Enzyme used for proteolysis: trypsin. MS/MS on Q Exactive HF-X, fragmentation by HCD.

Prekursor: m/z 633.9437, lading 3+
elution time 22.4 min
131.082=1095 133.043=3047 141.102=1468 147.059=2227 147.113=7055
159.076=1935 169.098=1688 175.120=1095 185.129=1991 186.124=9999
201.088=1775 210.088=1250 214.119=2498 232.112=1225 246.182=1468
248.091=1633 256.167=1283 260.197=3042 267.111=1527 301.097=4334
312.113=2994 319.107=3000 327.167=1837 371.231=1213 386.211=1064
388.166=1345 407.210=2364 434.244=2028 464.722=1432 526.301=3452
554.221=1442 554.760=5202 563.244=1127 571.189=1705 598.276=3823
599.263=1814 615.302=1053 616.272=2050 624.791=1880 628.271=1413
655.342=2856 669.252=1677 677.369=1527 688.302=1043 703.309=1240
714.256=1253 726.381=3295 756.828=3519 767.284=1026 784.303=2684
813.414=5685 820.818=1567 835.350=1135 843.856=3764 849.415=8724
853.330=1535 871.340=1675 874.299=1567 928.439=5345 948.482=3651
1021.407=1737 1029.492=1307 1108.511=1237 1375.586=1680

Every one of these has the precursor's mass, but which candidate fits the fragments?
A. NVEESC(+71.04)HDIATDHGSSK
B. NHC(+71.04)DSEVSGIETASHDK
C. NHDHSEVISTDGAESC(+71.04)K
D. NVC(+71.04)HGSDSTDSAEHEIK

D. b and y ions with a match: 3 for A, 1 for B, 1 for C and 20 for D.

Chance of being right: 90%
Assigned peaks:
147.113 y1
260.197 y2
526.301 y4
655.342 y5
726.381 y6
813.414 y7
407.210 y7++
928.439 y8
464.722 y8++
1029.492 y9
616.272 y11++
1375.586 y13
688.302 y13++
756.828 y14++
843.856 y15++
214.119 b2
388.166 b3
784.303 b7
871.340 b8
820.818 b15++
371.231 y3-H2O
835.350 y15-NH3++
767.284 b7-NH3
853.330 b8-H2O
186.124 a2
628.271 p-NH3+++
131.082 SA-CO internal
159.076 SA internal
201.088 AE internal
267.111 EH internal
312.113 C(+71.04)H internal